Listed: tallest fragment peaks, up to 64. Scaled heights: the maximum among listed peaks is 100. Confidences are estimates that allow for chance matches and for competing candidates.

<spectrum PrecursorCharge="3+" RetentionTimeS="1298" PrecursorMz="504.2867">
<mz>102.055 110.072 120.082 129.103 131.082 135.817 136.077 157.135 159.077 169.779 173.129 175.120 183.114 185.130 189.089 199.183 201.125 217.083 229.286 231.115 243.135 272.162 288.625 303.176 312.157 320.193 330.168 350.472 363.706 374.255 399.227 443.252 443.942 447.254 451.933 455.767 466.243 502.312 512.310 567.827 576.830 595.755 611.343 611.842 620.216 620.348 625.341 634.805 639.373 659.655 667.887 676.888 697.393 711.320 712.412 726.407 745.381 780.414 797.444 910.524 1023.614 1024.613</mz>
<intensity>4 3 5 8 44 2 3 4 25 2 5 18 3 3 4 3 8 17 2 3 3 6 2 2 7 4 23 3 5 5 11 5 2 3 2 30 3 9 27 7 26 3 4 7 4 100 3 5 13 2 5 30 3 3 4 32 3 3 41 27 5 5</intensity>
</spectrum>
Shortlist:
1) SAISEILASHQAKR (prob. 99%)
Modified residues: none; Bond coverage: 12 of 13; Neutral mass: 1509.838 Da; Stretches of unproven order: A12-K13
Fragment ions:
620.348,y11++
131.082,a2
797.444,y7
726.407,y6
455.767,y8++
676.888,y12++
512.310,y9++
910.524,y8
576.830,y10++
159.077,b2
330.168,int(ISE)
175.120,y1
217.083,int(SE)
639.373,y5
399.227,y7++
502.312,y4
201.125,int(IS)
567.827,y10-H2O++
312.157,int(ISE-H2O)
611.842,y11-NH3++
272.162,b3
1024.613,y9 isotope
443.252,int(ISEI)
173.129,int(IS-CO)
667.887,y12-H2O++
374.255,y3
1023.614,y9
363.706,y6++
157.135,int(AI-CO)
189.089,int(SE-CO)
611.343,y11-H2O++
712.412,y13++
102.055,Imm-E
320.193,y5++
183.114,int(IS-H2O)
243.135,int(EI)
110.072,Imm-H
780.414,y7-NH3
447.254,y8-NH3++
185.130,int(AI)

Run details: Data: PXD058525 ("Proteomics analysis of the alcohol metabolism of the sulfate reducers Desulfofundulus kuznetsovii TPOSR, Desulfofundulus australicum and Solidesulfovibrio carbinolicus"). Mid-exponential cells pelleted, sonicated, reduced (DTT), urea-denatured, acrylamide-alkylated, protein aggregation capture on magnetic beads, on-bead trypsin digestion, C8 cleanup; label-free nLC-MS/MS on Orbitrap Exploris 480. The sample: material: cells; genotype: wild type; treatment: electron donor: ethanol; dose: 20 mM; medium: sulfate basal medium with cobalt and vitamin B12; time: mid-exponential phase. The protease used was trypsin. Fragmentation by HCD; spectra measured on Orbitrap Exploris 480.